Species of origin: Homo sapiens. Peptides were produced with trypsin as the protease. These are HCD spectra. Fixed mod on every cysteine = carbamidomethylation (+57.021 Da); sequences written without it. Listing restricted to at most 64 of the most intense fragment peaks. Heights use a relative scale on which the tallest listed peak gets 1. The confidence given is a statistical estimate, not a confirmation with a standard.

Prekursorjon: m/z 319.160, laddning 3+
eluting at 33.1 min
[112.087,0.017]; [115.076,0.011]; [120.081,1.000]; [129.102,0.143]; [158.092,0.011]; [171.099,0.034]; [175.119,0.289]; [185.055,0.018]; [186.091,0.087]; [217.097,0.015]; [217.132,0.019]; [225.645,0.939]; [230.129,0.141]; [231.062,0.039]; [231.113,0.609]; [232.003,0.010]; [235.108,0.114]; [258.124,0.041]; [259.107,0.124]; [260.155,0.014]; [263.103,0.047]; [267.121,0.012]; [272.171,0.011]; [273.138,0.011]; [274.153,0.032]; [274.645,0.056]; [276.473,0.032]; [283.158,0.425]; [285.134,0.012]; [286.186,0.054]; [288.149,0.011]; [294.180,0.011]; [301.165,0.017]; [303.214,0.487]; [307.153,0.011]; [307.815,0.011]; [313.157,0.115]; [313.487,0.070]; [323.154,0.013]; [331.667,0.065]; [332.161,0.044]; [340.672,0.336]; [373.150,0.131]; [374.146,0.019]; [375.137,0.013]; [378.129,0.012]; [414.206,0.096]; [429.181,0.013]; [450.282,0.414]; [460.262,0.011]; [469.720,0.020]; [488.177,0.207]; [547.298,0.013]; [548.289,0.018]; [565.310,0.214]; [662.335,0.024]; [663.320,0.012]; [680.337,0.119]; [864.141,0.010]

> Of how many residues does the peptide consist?
Number of residues: 7.

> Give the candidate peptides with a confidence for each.
QFDN[+0.9840]FKR
Estimated probability: 99%

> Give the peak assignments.
175.119: y1, 303.214: y2, 450.282: y3, 225.645: y3++, 565.310: y4, 283.158: y4++, 680.337: y5, 340.672: y5++, 414.206: y6++, 276.473: y6+++, 158.092: y1-NH3, 286.186: y2-NH3, 217.132: y3-NH3++, 547.298: y4-H2O, 548.289: y4-NH3, 274.645: y4-NH3++, 331.667: y5-H2O++, 332.161: y5-NH3++, 258.124: b2-H2O, 259.107: b2-NH3, 373.150: b3-H2O, 488.177: b4-H2O, 313.157: p-H2O+++, 313.487: p-NH3+++, 231.062: internal-DN[+0.9840], 235.108: internal-FD-CO, 263.103: internal-FD, 378.129: internal-FDN[+0.9840], 112.087: Imm-R-NH3, 120.081: Imm-F